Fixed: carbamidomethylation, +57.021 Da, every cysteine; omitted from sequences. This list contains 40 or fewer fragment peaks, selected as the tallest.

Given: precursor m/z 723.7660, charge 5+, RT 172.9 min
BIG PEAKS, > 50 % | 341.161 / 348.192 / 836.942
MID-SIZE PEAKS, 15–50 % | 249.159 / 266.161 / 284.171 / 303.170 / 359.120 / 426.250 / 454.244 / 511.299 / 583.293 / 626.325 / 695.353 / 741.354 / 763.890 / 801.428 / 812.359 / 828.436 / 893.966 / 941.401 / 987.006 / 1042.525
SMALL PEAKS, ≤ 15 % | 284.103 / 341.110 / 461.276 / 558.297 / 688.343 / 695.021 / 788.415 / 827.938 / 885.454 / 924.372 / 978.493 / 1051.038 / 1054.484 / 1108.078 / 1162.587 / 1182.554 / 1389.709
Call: ALYIPGWIENDEIQWNPPRPEINKDDVQHK
Posterior probability: 90%
Calculated monoisotopic mass: 3613.7954 Da
Mass error: -0.5 ppm
Bonds covered: 12 of 29
Measured neutral mass: 3613.794 Da
Residues the ladder does not order: A1-Y3, P5-W7, I8-I13, P18-K24, V27-Q28, H29-K30
Fragment ions:
266.16	y2-H2O
284.17	y2
341.11	internal-END-H2O
341.16	internal-PGW
348.19	b3
359.12	internal-END
454.24	internal-IPGW
461.28	b4
511.30	y4
558.30	y14+++
626.33	y5
741.35	y6
788.42	y13++
801.43	b7
827.94	y14-H2O++
828.44	y14-NH3++
836.94	y14++
885.45	y15-NH3++
893.97	y15++
978.49	y16-NH3++
987.01	y16++
1042.53	y17-NH3++
1051.04	y17++

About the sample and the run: The sample under study is from Homo sapiens. Conditions of this sample: material: colon mucosa biopsy (sigmoid); clinical group: healthy control; method: nanoLC C18, Q Exactive Plus, positive DDA, label-free. Dissociation method: HCD.